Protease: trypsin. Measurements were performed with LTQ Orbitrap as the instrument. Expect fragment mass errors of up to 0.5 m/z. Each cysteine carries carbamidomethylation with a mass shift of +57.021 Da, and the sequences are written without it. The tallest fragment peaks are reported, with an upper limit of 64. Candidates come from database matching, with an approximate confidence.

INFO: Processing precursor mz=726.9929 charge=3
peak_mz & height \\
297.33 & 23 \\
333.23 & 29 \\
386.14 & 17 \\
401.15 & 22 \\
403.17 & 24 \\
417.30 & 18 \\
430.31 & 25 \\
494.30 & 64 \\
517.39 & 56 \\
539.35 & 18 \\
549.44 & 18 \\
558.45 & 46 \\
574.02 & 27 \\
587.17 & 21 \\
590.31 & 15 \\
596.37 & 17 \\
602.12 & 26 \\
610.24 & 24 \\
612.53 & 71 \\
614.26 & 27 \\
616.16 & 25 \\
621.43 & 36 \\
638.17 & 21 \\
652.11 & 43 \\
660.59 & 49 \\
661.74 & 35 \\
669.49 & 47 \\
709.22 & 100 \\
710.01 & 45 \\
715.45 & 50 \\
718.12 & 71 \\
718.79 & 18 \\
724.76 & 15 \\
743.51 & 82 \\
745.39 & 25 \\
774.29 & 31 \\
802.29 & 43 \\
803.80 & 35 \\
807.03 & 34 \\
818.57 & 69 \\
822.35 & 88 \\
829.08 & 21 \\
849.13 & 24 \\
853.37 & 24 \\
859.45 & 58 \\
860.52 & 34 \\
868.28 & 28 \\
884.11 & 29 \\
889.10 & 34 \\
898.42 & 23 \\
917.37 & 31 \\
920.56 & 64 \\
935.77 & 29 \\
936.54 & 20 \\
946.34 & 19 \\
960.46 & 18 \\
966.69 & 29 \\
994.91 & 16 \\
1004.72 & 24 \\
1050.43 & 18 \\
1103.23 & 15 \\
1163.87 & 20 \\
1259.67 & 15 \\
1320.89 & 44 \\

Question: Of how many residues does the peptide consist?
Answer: 25 amino acid residues.

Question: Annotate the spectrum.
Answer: y5+ (403.17) | y7+ (517.39) | y11+ (745.39) | y12+ (802.29) | y13+ (859.45) | y13++ (430.31) | y14++ (494.30) | y15++ (558.45) | y16++ (602.12) | y17+ (1259.67) | y19++ (743.51) | y21++ (829.08) | b8+ (920.56) | b14++ (718.12) | b17++ (803.80) | b20++ (889.10) | b21++ (917.37) | b22++ (946.34) | y9-NH3+ (614.26) | y22-H2O++ (884.11) | b3-H3PO4+ (297.33) | b6-H3PO4+ (596.37) | b9-NH3+ (960.46) | b10-H3PO4+ (966.69) | b12-H2O++ (652.11)

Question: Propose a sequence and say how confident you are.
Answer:
1) VQS[Phospho]QGNILGSQQGGGGGGGGGGGGR, 0.98

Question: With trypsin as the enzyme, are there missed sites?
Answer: Count: 0.

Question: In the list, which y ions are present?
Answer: y5, y7, y11, y12, y13, y14, y15, y16, y17, y19 and y21.